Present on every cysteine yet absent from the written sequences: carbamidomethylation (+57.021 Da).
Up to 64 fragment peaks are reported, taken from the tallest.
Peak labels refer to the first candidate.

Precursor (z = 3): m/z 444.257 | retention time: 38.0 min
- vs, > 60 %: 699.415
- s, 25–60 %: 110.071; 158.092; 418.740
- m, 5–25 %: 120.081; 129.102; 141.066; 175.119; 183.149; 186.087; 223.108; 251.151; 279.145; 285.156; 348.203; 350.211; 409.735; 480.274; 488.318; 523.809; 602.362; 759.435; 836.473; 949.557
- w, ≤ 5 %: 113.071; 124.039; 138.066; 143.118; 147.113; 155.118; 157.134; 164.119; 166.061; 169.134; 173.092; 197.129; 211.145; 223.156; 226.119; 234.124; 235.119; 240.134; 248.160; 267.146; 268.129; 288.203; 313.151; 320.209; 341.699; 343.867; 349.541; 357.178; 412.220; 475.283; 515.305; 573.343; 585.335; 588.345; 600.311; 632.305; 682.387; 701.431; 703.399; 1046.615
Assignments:
110.071  imm H
158.092  a2
169.134  internal-VP-CO
175.119  y1
183.149  internal-PL-CO
186.087  b2
197.129  internal-VP
211.145  internal-PL
223.156  internal-LH-CO
235.119  internal-HP
251.151  internal-LH
267.146  b3-H2O
268.129  b3-NH3
285.156  b3
288.203  y2
313.151  internal-PNT
341.699  y6-NH3^2
348.203  internal-PLH
349.541  y9^3
350.211  y6^2
409.735  y7-H2O^2
412.220  internal-PNTV
418.740  y7^2
475.283  y8^2
488.318  y4
523.809  y9^2
573.343  y10^2
585.335  y5-NH3
602.362  y5
682.387  y6-NH3
699.415  y6
836.473  y7
949.557  y8
1046.615  y9
Proposed peptides:
1. NAVPLHPNTVLR, confident, 99%
Modifications: none | Calculated monoisotopic mass: 1329.7517 Da | Cleavages seen: 9 of 11 | Source protein: Zymogen granule membrane protein 16 (ZG16, O60844) | Protein positions: 129-140 | Protein's organism: Homo sapiens | Order taken from the database: N1-A2, T9-V10

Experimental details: The sample comes from Homo sapiens. Experimental condition: clinical group: histologically normal; time: adult; material: colon; extract: basic reversed-phase peptide fractionation; method: basic reversed-phase fractionation, LTQ Orbitrap Elite; fraction: 13. MS/MS fragmentation: HCD.